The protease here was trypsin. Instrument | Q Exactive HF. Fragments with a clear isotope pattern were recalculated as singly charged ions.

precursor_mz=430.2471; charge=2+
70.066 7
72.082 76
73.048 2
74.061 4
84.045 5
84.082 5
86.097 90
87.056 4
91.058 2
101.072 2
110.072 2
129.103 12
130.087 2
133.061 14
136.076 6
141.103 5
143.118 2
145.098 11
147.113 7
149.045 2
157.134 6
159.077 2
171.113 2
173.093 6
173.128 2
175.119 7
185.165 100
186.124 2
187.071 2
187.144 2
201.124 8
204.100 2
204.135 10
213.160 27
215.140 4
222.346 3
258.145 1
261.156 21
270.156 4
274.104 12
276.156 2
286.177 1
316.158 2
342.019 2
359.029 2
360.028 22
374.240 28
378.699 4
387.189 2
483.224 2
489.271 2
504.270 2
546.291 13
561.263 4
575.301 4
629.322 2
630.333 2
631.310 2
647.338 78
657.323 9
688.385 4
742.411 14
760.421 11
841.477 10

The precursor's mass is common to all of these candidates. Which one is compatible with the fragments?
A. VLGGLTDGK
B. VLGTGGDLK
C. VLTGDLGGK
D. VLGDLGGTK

C.

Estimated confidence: 0.99
Peak annotations: 185.165 a(2), 86.097 L/I immonium, 647.338 y(7), 72.082 V immonium, 374.240 y(4), 213.160 b(2), 261.156 y(3), 742.411 y(8)-H2O, 546.291 y(6), 129.103 y(1)-H2O, 274.104 int(TGD), 760.421 y(8), 204.135 y(2), 147.113 y(1), 84.082 K-NH3 immonium, 74.061 T immonium, 215.140 int(LT), 489.271 y(5), 186.124 y(2)-H2O, 143.118 int(LG-CO), 130.087 y(1)-NH3, 629.322 y(7)-H2O, 159.077 int(TG), 171.113 int(LG), 187.144 int(LT-CO), 387.189 int(LTGD)